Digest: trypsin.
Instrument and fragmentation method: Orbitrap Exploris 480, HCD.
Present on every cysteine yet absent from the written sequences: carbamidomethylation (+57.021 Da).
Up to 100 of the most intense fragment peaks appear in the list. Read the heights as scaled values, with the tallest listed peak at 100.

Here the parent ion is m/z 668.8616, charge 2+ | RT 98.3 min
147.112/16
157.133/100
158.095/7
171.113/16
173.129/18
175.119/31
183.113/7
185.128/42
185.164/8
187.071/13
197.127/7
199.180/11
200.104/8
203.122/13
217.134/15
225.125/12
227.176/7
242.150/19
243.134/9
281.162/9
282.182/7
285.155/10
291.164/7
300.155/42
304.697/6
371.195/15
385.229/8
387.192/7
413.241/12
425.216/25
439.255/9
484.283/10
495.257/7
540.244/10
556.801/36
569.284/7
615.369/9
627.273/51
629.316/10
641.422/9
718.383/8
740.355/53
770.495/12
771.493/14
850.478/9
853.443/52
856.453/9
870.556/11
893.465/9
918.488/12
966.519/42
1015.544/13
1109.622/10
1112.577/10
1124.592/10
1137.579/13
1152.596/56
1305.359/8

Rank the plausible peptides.
AIGELLLSDYSR
ID confidence: 99%

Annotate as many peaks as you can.
157.133 a2, 158.095 y1-NH3, 171.113 internal IG, 175.119 y1, 185.128 b2, 187.071 internal GE, 199.180 internal LL-CO, 225.125 internal EL-H2O, 227.176 internal LL, 242.150 b3, 243.134 internal EL, 300.155 internal IGE, 371.195 b4, 413.241 internal IGEL, 425.216 y3, 484.283 b5, 540.244 y4, 627.273 y5, 740.355 y6, 853.443 y7, 966.519 y8, 1152.596 y10

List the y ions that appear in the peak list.
y1, y3, y4, y5, y6, y7, y8 and y10.